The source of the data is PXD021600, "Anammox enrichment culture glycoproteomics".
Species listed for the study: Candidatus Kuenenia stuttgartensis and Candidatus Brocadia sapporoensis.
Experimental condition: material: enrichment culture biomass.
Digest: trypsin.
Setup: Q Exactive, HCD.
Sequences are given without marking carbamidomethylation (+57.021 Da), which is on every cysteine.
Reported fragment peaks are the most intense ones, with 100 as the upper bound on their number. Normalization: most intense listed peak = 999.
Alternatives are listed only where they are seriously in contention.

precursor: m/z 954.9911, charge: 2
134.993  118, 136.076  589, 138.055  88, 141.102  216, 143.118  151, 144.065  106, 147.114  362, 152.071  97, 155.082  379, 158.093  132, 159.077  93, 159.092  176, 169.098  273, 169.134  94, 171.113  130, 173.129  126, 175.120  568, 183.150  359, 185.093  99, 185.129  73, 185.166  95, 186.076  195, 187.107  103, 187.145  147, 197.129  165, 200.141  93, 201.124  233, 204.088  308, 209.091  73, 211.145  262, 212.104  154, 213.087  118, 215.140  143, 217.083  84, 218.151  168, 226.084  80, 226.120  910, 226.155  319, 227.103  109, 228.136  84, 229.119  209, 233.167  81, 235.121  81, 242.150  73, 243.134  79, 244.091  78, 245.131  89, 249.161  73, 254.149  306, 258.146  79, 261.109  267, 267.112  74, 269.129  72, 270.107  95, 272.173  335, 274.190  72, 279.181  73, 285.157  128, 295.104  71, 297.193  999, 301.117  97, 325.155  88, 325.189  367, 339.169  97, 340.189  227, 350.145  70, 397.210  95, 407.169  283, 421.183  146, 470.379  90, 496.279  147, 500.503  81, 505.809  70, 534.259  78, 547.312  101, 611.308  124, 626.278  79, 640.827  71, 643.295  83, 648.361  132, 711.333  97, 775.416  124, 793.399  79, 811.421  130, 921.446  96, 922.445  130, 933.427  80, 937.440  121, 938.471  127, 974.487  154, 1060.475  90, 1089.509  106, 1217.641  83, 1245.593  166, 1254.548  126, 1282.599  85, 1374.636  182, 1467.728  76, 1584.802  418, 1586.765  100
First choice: APGVPLEGVDYYTTDIAK
Certainty: confident, 99%
Other candidates: none
Mods: none
Bonds covered: 12 of 17
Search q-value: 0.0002
Species: Kuenenia stuttgartiensis
Measured neutral mass: 1907.968 Da
Fragment assignments: 147.11 = y1; 218.15 = y2; 547.31 = y5; 648.36 = y6; 811.42 = y7; 974.49 = y8; 1089.51 = y9; 1245.59 = y11; 1374.64 = y12; 1584.80 = y14; 169.10 = b2; 226.12 = b3; 325.19 = b4; 200.14 = y2-18; 201.12 = y2-17; 141.10 = a2; 297.19 = a4; 254.15 = int(PGV); 340.19 = int(PLE); 397.21 = int(PLEG); 496.28 = int(PLEGV); 611.31 = int(PLEGVD); 136.08 = imm Y